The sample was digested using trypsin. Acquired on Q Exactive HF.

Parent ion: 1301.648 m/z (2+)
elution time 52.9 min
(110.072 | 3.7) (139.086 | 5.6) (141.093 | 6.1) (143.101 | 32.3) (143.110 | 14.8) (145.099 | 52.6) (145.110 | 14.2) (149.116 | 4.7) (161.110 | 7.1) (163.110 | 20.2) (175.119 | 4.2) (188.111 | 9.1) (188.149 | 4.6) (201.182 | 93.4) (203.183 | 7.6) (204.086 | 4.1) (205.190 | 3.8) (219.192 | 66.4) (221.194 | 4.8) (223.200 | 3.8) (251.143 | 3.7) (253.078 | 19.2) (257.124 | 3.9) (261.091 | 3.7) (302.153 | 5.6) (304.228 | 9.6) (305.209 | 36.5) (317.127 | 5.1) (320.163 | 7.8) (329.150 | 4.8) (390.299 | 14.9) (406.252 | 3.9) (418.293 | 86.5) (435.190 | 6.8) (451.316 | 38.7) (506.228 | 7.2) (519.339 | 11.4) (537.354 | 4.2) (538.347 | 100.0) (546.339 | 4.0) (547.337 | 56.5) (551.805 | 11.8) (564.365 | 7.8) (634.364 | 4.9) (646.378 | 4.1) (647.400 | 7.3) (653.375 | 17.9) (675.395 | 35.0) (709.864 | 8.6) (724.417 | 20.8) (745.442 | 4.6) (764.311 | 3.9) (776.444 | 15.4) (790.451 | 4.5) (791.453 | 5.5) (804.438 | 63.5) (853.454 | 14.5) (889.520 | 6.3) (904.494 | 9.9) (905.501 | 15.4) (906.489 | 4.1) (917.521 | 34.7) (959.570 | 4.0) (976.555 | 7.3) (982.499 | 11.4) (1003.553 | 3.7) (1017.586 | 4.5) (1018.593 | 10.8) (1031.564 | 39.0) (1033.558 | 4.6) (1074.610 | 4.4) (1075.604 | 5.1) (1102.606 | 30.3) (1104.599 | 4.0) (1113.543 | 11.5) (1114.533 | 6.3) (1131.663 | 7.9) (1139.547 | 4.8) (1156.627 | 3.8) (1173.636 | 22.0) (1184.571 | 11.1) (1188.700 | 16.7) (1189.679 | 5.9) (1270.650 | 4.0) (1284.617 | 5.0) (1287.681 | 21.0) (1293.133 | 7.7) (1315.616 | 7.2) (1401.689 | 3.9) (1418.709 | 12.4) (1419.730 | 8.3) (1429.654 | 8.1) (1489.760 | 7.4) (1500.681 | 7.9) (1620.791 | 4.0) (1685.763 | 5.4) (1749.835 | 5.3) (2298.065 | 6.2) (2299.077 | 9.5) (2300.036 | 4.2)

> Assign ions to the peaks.
y1 = 451.316, y2 = 538.347, y3 = 653.375, y4 = 724.417, y5 = 853.454, y6 = 982.499, y7 = 1113.543, y8 = 1184.571, y9 = 1315.616, y10 = 1429.654, y11 = 1500.681, y13 = 1685.763, b1 = 418.293, b2 = 547.337, b3 = 675.395, b4 = 804.438, b5 = 917.521, b6 = 1031.564, b7 = 1102.606, b8 = 1173.636, b9 = 1287.681, b10 = 1418.709, b11 = 1489.760, b12 = 1620.791, b13 = 1749.835, b9-NH3 = 1270.650, b10-NH3 = 1401.689, a1 = 390.299, a2 = 519.339, a3 = 647.400, a4 = 776.444, a5 = 889.520, a7 = 1074.610, parent-NH3(2+) = 1293.133, NAA internal = 257.124, ME internal = 261.091, ANM internal = 317.127, cleaved tag = 305.209, a7 isotope = 1075.604

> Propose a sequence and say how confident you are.
1. (+304.21)-LEQELNAANMAMEEADSK(+304.21) 0.99

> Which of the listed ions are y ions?
y1, y2, y3, y4, y5, y6, y7, y8, y9, y10, y11 and y13.

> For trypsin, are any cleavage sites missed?
None were missed.

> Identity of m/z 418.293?
The ion observed at m/z 418.293 is b1. It represents the first residue (L), charge 1+.

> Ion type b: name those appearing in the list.
b1, b2, b3, b4, b5, b6, b7, b8, b9, b10, b11, b12 and b13.